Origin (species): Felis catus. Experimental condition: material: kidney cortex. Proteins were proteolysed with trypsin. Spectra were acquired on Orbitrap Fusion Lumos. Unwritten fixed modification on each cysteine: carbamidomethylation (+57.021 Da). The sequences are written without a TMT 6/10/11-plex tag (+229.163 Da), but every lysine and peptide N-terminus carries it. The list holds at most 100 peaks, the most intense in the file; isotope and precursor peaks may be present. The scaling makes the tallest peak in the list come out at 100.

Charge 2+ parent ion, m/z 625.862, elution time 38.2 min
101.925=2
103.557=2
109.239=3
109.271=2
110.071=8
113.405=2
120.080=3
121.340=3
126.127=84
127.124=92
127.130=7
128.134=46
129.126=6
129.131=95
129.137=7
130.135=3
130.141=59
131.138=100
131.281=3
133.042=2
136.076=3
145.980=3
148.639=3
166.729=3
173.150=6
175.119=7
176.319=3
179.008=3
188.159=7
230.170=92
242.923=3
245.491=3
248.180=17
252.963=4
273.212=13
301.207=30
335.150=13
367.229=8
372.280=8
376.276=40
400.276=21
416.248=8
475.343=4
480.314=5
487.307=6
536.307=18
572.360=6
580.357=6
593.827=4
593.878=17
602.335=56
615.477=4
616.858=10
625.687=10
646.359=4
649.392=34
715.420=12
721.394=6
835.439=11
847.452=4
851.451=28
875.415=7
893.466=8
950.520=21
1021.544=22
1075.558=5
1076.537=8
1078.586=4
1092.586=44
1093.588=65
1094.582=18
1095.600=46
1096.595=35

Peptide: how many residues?
Its length is 7 residues.

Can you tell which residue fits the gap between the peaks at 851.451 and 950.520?
Difference 99.069, in line with valine (V) (residue mass 99.068).

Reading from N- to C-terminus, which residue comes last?
K, that is, lysine.

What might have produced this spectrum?
AVSDICK
Est. probability: 99%
Other possibilities: -

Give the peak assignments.
ion	m/z
tag reporter	126.13
tag reporter	127.12
tag reporter	127.13
tag reporter	128.13
tag reporter	129.13
tag reporter	129.13
tag reporter	129.14
tag reporter	130.14
tag reporter	130.14
tag reporter	131.14
C(cam) immonium	133.04
whole tag	230.17
a1	273.21
b1	301.21
a2	372.28
y1	376.28
b2	400.28
b3	487.31
y2	536.31
b4	602.34
parent-H2O²⁺	616.86
y3	649.39
b5	715.42
y5	851.45
y6	950.52

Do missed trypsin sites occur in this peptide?
The peptide contains none.